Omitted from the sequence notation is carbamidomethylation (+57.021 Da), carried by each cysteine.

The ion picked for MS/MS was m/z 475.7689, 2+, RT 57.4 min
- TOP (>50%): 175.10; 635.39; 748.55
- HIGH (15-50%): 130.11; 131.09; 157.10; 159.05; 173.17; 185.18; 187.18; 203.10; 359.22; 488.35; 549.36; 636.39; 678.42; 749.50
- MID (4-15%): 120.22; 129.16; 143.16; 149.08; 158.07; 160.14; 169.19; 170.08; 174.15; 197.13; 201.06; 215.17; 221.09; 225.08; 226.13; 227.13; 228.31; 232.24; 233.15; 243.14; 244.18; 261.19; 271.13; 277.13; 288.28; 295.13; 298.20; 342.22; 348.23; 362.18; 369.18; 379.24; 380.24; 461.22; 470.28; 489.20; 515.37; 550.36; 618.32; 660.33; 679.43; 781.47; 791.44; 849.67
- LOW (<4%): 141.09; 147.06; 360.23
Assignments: 359.22 (y3 +AIR), 488.35 (y4 +E), 635.39 (y5 +F), 748.55 (y6 +I), 203.10 (b2 +TT), 157.10 (y1-H2O), 271.13 (y2-NH3), 342.22 (y3-NH3), 470.28 (y4-H2O), 618.32 (y5-NH3), 185.18 (b2-H2O), 298.20 (b3-H2O), 175.10 (y1 or a2), 120.22 (imm(F)), 360.23 (y3 13C), 489.20 (y4 13C), 636.39 (y5 13C), 749.50 (y6 13C)
Putative peptide: TTIFEAIR
Confidence: very high
Other contenders: none close
Modifications: none
Molecular formula: C43H71N11O13
Mass error: -0.0 ppm
Matched intensity: 48%
Cleavages seen: 4 of 7
From protein: Alkyl hydroperoxide reductase AhpD (ahpD, Q50441)
Residues: 149-156
Precursor neutral mass: 949.523 Da
Order taken from the database: A6-R8

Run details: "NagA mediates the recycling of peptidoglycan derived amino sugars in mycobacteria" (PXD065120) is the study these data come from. The sample analysed here came from Mycolicibacterium smegmatis. Digestion: trypsin. Measurements were performed with Orbitrap Fusion as the instrument. Fragment m/z values are accurate only to about 0.5.